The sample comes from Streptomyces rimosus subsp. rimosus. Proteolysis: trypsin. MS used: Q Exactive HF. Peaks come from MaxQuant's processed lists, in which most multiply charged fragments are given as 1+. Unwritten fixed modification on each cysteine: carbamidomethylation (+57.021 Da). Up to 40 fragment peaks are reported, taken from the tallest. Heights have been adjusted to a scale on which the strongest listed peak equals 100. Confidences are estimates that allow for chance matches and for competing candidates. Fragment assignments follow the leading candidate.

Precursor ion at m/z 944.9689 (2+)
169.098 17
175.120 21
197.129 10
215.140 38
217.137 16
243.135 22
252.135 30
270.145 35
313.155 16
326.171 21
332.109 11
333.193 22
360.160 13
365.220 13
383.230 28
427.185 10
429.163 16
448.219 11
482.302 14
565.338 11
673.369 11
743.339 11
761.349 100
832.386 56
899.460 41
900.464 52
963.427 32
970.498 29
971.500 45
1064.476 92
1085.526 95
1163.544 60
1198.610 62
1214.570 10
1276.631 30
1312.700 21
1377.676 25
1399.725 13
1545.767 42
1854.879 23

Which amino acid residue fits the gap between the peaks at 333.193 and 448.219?
Gap: 115.026 | Match: aspartate (D) | Residue mass: 115.027

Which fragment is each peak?
int PA at 169.098, a2 at 215.140, b2 at 243.135, int TPA-H2O at 252.135, int TPA at 270.145, b3-H2O at 326.171, int TDD at 332.109, y2 at 333.193, int ITPA at 383.230, int PTDD at 429.163, y3 at 448.219, int PATLV at 482.302, y6-H2O at 743.339, y6 at 761.349, y7 at 832.386, y8 at 963.427, y9 at 1064.476, y10 at 1163.544, y11 at 1276.631, y12 at 1377.676, y14 at 1545.767

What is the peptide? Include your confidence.
- EITPATLVTMAPTDDWK (prob. 99%)

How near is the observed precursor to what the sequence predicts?
Theoretical m/z = 944.9717, thus error = -2.9 ppm.

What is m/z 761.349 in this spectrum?
Identity of m/z 761.349: y6 - the last 6 residues (PTDDWK), charge 1+.

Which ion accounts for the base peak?
The annotation at m/z 761.349 is y6, which stands for the last 6 residues (PTDDWK), charge 1+.

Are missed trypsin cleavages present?
The peptide contains none.